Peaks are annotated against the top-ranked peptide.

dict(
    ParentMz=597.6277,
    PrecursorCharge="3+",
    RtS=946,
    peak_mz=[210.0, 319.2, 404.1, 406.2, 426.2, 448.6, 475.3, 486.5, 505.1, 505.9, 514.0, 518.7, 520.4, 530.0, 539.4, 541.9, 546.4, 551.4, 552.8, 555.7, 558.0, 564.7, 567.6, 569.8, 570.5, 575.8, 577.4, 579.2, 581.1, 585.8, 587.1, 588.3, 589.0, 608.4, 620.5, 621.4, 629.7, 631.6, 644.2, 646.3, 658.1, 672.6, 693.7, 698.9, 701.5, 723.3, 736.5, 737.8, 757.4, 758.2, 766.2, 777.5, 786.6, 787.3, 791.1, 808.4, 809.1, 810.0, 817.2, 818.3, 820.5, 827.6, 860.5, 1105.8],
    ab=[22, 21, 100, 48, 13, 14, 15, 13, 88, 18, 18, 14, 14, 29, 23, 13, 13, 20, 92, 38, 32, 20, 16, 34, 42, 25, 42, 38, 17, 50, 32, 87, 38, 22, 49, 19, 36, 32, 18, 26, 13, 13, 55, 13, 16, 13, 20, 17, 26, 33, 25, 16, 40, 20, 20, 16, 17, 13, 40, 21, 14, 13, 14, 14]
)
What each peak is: y5+ (505.1), b13++ (693.7), y6+ (620.5), y4+ (406.2), b11-H2O++ (577.4), y15++ (817.2), b10++ (530.0), y10++ (539.4), y3+ (319.2), y6+ isotope (621.4), b12++ (644.2), b16++ (809.1), y9++ (475.3), y8+ (820.5), b5+ (546.4), b9++ (486.5)
Potential peptides:
- SAC(cam)KVPAQESLDVSGSR: confident
PTMs: carbamidomethylation on C3
Chemical formula: C72H123N23O28S
Precursor error: -0.9 ppm
Matched intensity: 28%
Backbone bonds with an ion: 11 of 16
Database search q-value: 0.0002
Source protein: Cyclin-dependent kinase inhibitor 1B (Cdkn1b, A0ABK0LCD0)
Protein's organism: Rattus norvegicus
Precursor neutral mass: 1789.861 Da
Stretches of unproven order: S1-A2, C3-V5, P6-A7, G15-S16

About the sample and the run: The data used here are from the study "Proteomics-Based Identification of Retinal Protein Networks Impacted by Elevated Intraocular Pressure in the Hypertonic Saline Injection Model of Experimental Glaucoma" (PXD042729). Source species: Rattus norvegicus. Sample details: strain: Brown Norway; material: retina; health: ocular hypertension; treatment: hypertonic saline episcleral vein injection; time: 3 weeks after ocular hypertension. The protease used was trypsin. Tandem mass spectra were obtained on LTQ Orbitrap Velos. Fragments were measured at unit resolution, so match them within 0.5 m/z.